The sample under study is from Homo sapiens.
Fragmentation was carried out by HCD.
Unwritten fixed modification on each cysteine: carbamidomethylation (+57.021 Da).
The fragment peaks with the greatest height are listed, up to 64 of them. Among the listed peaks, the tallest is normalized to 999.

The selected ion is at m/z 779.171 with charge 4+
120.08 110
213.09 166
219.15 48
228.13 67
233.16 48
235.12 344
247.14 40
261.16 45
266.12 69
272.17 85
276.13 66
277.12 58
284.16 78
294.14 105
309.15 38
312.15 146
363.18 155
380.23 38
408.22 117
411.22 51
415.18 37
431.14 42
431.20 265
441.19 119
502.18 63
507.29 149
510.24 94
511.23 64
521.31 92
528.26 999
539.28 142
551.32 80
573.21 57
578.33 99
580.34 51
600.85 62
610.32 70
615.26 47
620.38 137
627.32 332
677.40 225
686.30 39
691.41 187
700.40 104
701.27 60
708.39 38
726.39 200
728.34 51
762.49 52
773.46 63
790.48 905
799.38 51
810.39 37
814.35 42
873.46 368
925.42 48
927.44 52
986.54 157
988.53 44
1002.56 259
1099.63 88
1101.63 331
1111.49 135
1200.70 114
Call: LPPNVVAVPDVVQAAEDADILIFVVPHQF isolated at M+1, very likely
Modifications: none; Explained intensity: 81%; Taxon: Homo sapiens; Measured neutral mass: 3112.655 Da (M+1 peak); Residues the ladder does not order: L1-V5, P9-D10, Q13-I20, Q28-F29
Matched peaks:
- y2, 294.14
- y3, 431.20
- y4, 528.26
- y5, 627.32
- y6, 726.39
- y7, 873.46
- y8, 986.54
- y9, 1099.63
- b5, 521.31
- b6, 620.38
- b7, 691.41
- b8, 790.48
- b10, 1002.56
- b11, 1101.63
- b12, 1200.70
- y2-H2O, 276.13
- y2-NH3, 277.12
- y4-H2O, 510.24
- y4-NH3, 511.23
- b8-NH3, 773.46
- a8, 762.49
- int. PD, 213.09
- int. FV-CO, 219.15
- int. VQ, 228.13
- int. IF-CO, 233.16
- int. PH, 235.12
- int. FV, 247.14
- int. IF, 261.16
- int. HQ, 266.12
- int. PPN, 309.15
- int. VPD, 312.15
- int. PHQ, 363.18
- int. PPNV, 408.22
- int. VPDV, 411.22
- int. DADI, 415.18
- int. EDAD, 431.14
- int. PPNVV, 507.29
- int. PDVVQ, 539.28
- int. PPNVVA, 578.33
- int. PDVVQA, 610.32
- imm(F), 120.08